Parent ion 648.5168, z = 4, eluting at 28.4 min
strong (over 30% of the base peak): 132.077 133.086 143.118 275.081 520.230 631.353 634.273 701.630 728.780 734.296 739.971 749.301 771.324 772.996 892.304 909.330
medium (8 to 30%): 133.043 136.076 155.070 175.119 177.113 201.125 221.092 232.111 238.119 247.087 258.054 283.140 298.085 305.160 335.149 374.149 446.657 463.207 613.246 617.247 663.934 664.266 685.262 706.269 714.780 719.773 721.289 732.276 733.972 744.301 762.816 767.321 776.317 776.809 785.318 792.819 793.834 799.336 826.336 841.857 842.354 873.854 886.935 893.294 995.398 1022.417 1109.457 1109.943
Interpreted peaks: no ion series assigned
Ranked matches: unidentified
Observed mass: 2590.038 Da

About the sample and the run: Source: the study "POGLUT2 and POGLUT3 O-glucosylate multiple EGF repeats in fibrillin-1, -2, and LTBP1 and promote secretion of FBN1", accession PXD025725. The sample material stems from Homo sapiens. Conditions of this sample: strain: primary dermal fibroblasts; material: FBN1 immunoprecipitated from conditioned medium; protein: endogenous full-length FBN1. The digestion used trypsin. Setup: Q Exactive, HCD.